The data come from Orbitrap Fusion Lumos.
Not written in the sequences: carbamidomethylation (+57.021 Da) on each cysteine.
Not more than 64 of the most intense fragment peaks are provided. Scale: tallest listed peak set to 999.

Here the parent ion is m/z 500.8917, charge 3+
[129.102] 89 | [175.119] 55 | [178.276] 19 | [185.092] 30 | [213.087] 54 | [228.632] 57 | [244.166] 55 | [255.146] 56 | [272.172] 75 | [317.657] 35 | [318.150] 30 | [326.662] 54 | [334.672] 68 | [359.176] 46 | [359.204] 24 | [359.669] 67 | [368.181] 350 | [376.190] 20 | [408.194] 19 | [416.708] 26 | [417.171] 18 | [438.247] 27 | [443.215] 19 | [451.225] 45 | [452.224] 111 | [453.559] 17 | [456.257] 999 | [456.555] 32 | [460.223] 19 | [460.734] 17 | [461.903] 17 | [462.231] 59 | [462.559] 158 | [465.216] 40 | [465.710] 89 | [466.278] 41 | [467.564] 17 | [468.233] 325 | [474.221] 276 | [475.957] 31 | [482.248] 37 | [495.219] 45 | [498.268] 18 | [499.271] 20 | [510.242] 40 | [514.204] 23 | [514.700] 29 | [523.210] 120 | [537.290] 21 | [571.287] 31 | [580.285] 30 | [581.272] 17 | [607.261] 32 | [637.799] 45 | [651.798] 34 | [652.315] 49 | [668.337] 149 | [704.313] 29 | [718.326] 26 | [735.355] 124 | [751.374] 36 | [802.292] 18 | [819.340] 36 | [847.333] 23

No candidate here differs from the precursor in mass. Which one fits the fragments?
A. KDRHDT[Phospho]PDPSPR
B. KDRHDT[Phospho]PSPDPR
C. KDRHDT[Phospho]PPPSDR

A - KDRHDT[Phospho]PDPSPR. How many b and y ions does each candidate match? 13 for A, 10 for B and 11 for C.

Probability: 0.99
Assignments: 175.119 y1 | 185.092 internal-PS | 213.087 internal-PD | 228.632 y4²⁺ | 255.146 y2-NH3 | 272.172 y2 | 317.657 b5-H2O²⁺ | 318.150 b5-NH3²⁺ | 326.662 b5²⁺ | 334.672 y6²⁺ | 359.204 y3 | 368.181 b6-H3PO4²⁺ | 376.190 y7-H3PO4²⁺ | 416.708 b7-H3PO4²⁺ | 417.171 b6²⁺ | 438.247 y4-H2O | 456.257 y4 | 468.233 precursor-H3PO4³⁺ | 474.221 b8-H3PO4²⁺ | 495.219 precursor-NH3³⁺ | 514.204 b8-H2O²⁺ | 514.700 b8-NH3²⁺ | 523.210 b8²⁺ | 537.290 b4 | 571.287 y5 | 580.285 y10-H3PO4²⁺ | 637.799 y11-H3PO4²⁺ | 652.315 b5 | 668.337 y6 | 735.355 b6-H3PO4 | 751.374 y7-H3PO4